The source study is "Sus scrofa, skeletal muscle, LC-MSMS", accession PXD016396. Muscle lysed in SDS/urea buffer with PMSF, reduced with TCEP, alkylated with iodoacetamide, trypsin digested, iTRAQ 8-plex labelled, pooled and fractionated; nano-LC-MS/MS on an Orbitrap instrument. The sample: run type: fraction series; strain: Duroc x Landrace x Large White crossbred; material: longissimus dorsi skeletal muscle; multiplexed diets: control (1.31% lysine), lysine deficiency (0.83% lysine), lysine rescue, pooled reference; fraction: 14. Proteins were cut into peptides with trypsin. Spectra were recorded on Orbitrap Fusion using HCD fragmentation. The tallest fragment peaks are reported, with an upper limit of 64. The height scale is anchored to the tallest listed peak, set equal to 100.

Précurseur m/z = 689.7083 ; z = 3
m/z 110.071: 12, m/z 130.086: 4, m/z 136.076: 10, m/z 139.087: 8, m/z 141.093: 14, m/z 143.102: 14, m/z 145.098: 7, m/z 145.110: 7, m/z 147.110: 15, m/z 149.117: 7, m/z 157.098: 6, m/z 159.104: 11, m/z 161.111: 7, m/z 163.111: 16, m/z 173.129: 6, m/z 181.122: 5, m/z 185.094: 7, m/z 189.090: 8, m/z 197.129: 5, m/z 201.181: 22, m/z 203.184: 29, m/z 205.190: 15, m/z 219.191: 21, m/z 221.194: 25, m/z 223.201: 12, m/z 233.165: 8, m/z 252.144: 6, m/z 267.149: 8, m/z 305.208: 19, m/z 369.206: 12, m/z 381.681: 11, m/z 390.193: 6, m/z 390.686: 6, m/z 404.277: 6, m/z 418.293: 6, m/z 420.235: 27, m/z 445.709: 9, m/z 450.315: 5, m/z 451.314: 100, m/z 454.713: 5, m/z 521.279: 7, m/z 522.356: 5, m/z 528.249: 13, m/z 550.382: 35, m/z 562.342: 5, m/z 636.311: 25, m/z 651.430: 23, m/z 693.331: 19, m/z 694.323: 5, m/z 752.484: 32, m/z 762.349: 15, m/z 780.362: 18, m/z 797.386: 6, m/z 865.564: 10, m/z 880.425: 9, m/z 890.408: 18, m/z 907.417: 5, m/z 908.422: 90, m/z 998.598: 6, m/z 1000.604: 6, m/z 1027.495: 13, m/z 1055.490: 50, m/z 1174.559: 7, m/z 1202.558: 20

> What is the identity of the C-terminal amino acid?
K (lysine).

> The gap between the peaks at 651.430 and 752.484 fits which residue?
The interval measures 101.054 and matches threonine (T), residue mass 101.048.

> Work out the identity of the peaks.
451.314 [y1], 550.382 [y2], 651.430 [y3], 752.484 [y4], 865.564 [y5], 420.235 [b1], 521.279 [b2], 636.311 [b3], 693.331 [b4], 780.362 [b5], 908.422 [b6], 1055.490 [b7], 1202.558 [b8], 762.349 [b5-H2O], 890.408 [b6-H2O], 880.425 [a6], 1027.495 [a7], 1174.559 [a8]

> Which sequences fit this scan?
[+304.2054]-DTN[+0.9840]GSQFFITTVK[+304.2054] 99%

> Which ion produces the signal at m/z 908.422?
m/z 908.422 represents b6, namely the first 6 residues (DTNGSQ), charge 1+.